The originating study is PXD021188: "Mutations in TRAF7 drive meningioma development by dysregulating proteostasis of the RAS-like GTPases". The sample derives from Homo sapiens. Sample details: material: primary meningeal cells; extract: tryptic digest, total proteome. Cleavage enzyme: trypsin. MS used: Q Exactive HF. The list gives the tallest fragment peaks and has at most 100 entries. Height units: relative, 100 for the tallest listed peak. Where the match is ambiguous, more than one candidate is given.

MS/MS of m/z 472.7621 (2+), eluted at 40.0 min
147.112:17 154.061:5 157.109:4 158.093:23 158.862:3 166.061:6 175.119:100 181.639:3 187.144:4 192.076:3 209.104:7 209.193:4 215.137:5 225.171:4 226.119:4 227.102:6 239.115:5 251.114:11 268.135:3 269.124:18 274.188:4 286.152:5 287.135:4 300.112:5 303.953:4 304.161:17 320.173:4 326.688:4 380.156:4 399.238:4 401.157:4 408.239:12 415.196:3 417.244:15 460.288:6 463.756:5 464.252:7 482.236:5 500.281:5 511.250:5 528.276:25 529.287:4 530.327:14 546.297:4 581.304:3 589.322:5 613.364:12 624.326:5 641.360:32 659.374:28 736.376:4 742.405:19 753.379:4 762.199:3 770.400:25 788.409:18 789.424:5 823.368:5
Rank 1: ERLEIER
Confidence: 0.60
Runners-up: ERELIER 0.20; RLEELER 0.05; none of these 0.15
Another sequence also explains some of the peaks.
Observed mass: 943.510 Da
What each peak is, assuming the first: 175.119 y1, 641.360 b5, 659.374 y5, 528.276 b4, 770.400 b6, 158.093 y1-NH3, 742.405 a6, 269.124 b2-NH3, 304.161 y2, 417.244 y3, 408.239 y6++, 613.364 a5, 464.252 p-NH3++, 500.281 a4, 286.152 b2, 511.250 b4-NH3, 463.756 p-H2O++, 624.326 b5-NH3, 546.297 y4, 157.109 y1-H2O, 399.238 b3, 753.379 b6-NH3, 287.135 y2-NH3